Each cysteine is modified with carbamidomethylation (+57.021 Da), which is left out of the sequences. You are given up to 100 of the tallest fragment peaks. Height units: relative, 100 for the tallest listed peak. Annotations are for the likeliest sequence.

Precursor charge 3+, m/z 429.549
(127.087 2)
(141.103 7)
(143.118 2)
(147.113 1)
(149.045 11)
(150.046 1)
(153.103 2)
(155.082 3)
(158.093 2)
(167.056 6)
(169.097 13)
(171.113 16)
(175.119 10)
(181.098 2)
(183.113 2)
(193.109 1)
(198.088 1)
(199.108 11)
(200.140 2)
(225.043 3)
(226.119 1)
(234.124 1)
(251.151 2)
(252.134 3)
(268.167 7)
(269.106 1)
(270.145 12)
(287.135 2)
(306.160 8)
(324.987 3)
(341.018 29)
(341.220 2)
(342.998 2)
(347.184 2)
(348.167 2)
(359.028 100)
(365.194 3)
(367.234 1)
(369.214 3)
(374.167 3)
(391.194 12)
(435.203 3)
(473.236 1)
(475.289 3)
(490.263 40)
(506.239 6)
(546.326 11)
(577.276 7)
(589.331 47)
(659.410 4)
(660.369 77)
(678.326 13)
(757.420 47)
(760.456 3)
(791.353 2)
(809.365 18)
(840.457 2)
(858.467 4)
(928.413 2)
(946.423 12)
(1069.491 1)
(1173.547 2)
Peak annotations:
y1	175.12
y2	306.16
y3	435.20
y4	506.24
y5	577.28
y6	678.33
y7	809.37
y8	946.42
y10	1173.55
b3	341.22
y1-NH3	158.09
y7-H2O	791.35
y8-H2O	928.41
a2	200.14
Proposed sequence: LNLHMTAAEMR
Estimated confidence: 0.90
Runners-up: none found
Modifications: none | Molecular formula: C53H91N17O16S2 | Protein match: Na(+)/H(+) exchange regulatory cofactor NHE-RF1-like (LOC113496032, A0A7E5VRC8) | Position in protein: 119-129

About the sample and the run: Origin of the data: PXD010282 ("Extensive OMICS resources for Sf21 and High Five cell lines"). Species in the dataset: Spodoptera frugiperda and Trichoplusia ni. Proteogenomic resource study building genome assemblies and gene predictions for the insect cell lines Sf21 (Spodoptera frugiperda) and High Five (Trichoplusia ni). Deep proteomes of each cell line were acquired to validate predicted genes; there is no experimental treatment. Recorded for this sample: strain: High Five; material: cells; extract: tryptic peptides, high pH reversed-phase prefractionated; method: MaxQuant Andromeda peak list, HCD FTMS. The proteins underwent trypsin digestion. Fragment peaks have been charge-reduced to 1+ wherever their charge could be determined.